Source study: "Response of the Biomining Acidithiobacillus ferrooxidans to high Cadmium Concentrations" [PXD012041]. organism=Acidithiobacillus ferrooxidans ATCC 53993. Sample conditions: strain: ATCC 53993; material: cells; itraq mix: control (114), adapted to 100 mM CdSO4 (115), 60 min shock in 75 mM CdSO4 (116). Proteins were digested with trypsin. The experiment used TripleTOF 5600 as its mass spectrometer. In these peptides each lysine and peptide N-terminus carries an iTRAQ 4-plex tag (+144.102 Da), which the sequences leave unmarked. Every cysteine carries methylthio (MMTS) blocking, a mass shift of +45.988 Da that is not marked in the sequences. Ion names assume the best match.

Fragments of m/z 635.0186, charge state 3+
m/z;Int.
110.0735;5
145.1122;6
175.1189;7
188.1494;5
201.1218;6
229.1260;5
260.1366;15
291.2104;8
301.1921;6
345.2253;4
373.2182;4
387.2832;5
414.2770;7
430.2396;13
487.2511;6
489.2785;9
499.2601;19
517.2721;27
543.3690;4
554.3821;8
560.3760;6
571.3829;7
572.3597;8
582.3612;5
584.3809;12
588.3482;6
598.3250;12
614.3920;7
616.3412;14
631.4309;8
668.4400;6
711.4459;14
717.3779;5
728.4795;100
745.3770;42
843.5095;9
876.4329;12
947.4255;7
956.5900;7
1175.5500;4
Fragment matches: y1 175.1189, y4 631.4309, y5 728.4795, y6 843.5095, y7 956.5900, b1 260.1366, b2 373.2182, b3 430.2396, b4 517.2721, b5 616.3412, b6 745.3770, b7 876.4329, b10 1175.5500, y3-17 543.3690, y5-17 711.4459, b4-18 499.2601, b5-18 598.3250, a2 345.2253, a4 489.2785, a5 588.3482
Proposed peptide: DLGSVEMALDPAIKR - 99%
Mods: only the fixed ones; Precursor error: -7.8 ppm; Explained intensity: 72%; Backbone bonds with an ion: 12 of 14; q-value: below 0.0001; Residues whose order the peaks leave open: A12-K14